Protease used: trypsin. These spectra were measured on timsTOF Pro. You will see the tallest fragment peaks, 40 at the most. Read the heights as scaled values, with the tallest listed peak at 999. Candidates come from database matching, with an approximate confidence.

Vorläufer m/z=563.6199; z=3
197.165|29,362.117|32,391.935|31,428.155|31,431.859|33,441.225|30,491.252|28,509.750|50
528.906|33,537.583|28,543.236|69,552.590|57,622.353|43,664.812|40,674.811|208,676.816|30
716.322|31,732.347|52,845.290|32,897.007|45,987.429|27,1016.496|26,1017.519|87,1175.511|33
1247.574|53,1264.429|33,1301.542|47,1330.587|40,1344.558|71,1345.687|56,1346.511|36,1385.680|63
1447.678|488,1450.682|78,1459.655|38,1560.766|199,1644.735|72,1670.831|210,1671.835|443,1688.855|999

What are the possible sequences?
KIVTAC(cam)PHC(cam)FNTLK
Certainty: very likely
Could also be: none

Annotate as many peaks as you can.
m/z 1688.855: p
m/z 1447.678: y12
m/z 674.811: y11 2+
m/z 1560.766: y13
m/z 1247.574: y10
m/z 622.353: y5
m/z 1330.587: y11-H2O
m/z 664.812: b11 2+
m/z 1016.496: y8

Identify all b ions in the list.
b11.

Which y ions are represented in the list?
y5, y8, y10, y11, y12 and y13.

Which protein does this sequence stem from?
CoB--CoM heterodisulfide reductase (BKM63_22095, A0A1J7BLU2), residues 95 to 108 (not unique: other genes encoding it, 1).

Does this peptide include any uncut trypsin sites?
Number missed: 1, directly after K1.